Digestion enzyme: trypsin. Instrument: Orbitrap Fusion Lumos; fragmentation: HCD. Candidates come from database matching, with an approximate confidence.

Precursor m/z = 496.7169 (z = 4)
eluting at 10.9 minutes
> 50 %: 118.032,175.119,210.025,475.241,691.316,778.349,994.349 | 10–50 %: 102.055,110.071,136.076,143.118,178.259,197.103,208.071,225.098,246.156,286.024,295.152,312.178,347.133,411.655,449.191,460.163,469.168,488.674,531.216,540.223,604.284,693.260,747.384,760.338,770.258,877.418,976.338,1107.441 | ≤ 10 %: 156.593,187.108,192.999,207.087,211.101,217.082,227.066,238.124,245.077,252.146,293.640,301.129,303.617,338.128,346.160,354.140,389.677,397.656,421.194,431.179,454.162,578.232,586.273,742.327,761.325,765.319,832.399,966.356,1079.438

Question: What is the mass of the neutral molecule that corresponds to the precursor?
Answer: Using (m/z − 1.00728) × 4, the mass is 1982.838 Da.

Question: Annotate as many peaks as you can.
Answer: y1 +R 175.119 | y2 +H 312.178 | y2^2+ 156.593 | y3 +Y 475.241 | y3^2+ 238.124 | y4 +E 604.284 | y5 +S 691.316 | y5^2+ 346.160 | y6 +S 778.349 | y6^2+ 389.677 | y7 +V 877.418 | b2 +SH 225.098 | b4 +SH 449.191 | b5 +E 578.232 | b6 +D 693.260 | b6^2+ 347.133 | b7^2+ +E 411.655 | b8^2+ +D 469.168 | b9 +G 994.349 | b10 +I 1107.441 | y2-NH3 295.152 | y4-H2O 586.273 | y4-H2O^2+ 293.640 | y6-H2O 760.338 | y6-NH3 761.325 | b2-H2O 207.087 | b4-H2O 431.179 | b6-H2O^2+ 338.128 | b8-H2O^2+ 460.163 | b9-H2O 976.338 | b9-H2O^2+ 488.674 | a2 197.103 | a4 421.194 | a9 966.356 | a10 1079.438 | internal-VS 187.108 | internal-SE 217.082 | internal-ED-H2O 227.066 | internal-ED 245.077 | internal-YH 301.129 | internal-SHE 354.140 | imm E 102.055 | imm H 110.071 | imm Y 136.076

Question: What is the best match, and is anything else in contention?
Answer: SHSHEDEDGIVSSEYHR
Chance of being right: 99%